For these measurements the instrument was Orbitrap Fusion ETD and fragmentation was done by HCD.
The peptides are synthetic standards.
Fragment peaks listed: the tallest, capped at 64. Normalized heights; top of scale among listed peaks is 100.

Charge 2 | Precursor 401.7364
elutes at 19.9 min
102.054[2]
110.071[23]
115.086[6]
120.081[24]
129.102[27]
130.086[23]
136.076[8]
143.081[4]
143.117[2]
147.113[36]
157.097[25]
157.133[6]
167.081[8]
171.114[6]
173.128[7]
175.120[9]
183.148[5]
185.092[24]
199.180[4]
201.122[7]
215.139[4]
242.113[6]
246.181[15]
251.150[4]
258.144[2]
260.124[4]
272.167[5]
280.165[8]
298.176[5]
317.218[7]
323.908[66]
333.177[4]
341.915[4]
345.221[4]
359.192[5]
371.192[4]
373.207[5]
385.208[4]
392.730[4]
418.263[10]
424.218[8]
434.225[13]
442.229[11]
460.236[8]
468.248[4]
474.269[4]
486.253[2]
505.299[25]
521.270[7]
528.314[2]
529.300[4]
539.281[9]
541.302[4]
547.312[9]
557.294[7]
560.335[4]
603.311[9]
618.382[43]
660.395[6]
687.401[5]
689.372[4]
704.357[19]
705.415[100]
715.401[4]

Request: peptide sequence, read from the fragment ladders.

The precursor m/z of 401.7364 at charge 2+ translates to a neutral mass of 801.458 Da.

Reading the y ions from the C-terminus, with water plus a proton (19.018) as the start:
y1 147.113: +128.095 = K
y2 246.181: +99.068 = V
y3 317.218: +71.037 = A
y4 418.263: +101.045 = T
y5 505.299: +87.036 = S
y6 618.382: +113.083 = L/I
y7 705.415: +87.033 = S
MH+ minus the last y ion: 97.05 = P

From the N-terminus, the b series, with one proton (1.007) as its origin:
b2 185.092: +184.085 = maybe P + S; order not shown
b3 298.176: +113.084 = L/I
b4 385.208: +87.032 = S
b5 486.253: +101.045 = T
b6 557.294: +71.041 = A
Subtracting water and the last b ion from MH+: 227.16 = maybe K + V; order not shown

Peptide match PSLSTAVK; calc. mass 801.460 Da. The steps do not tell L from I, so the letters chosen there are not shown by the ladders.

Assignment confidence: 0.99
Ions assigned: 129.102 (y1-H2O), 130.086 (y1-NH3), 143.117 (int. AV-CO), 147.113 (y1), 157.097 (a2), 167.081 (b2-H2O), 171.114 (int. AV), 185.092 (b2), 201.122 (y4-NH3^2), 242.113 (int. STA-H2O), 246.181 (y2), 260.124 (int. STA), 280.165 (b3-H2O), 298.176 (b3), 317.218 (y3), 359.192 (int. STAV), 373.207 (int. LSTA), 385.208 (b4), 392.730 (parent-H2O^2), 418.263 (y4), 468.248 (b5-H2O), 486.253 (b5), 505.299 (y5), 529.300 (a6), 539.281 (b6-H2O), 557.294 (b6), 618.382 (y6), 687.401 (y7-H2O), 705.415 (y7)